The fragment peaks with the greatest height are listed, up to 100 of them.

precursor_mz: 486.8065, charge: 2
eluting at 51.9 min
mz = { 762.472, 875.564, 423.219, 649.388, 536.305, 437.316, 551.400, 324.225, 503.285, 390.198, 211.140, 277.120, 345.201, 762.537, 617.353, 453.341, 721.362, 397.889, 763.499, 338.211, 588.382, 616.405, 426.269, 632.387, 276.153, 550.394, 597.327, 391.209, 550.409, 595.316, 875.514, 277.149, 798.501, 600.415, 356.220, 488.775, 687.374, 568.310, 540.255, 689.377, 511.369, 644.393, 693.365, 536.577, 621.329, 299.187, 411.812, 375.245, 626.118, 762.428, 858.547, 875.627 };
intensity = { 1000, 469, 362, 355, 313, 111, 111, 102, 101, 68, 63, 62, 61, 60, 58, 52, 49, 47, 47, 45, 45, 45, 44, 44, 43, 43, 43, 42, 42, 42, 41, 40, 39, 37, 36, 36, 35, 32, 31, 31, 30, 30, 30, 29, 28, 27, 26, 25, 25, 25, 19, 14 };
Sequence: PLILLFEK [near certain]
Error: -7.3 ppm | Backbone bonds with an ion: 6 of 7 | Protein: Chaperonin GroEL (groEL, B8H163) | Position in protein: 218-225 | Precursor neutral mass: 971.598 Da | Peptide ends: one end was not made by the enzyme | Order not fixed by the main ion series: E7-K8
Assignments: y2 at 276.15, b3 at 324.23, int(LFE) at 390.20, y3 at 423.22, b4 at 437.32, int(LILL) at 453.34, int(LLFE) at 503.29, y4 at 536.31, b5 at 550.39, y5 at 649.39, y6 at 762.47, y7 at 875.56

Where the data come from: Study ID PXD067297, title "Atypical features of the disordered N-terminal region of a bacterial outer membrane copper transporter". Sample species: Caulobacter vibrioides NA1000. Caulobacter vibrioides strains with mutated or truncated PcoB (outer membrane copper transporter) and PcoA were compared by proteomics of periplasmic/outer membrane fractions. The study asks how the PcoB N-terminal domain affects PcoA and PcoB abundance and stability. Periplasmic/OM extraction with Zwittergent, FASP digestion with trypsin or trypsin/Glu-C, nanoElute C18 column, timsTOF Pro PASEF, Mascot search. Sample details: strain: NA1000; medium: PYE. enzyme=trypsin. Spectra from timsTOF Pro.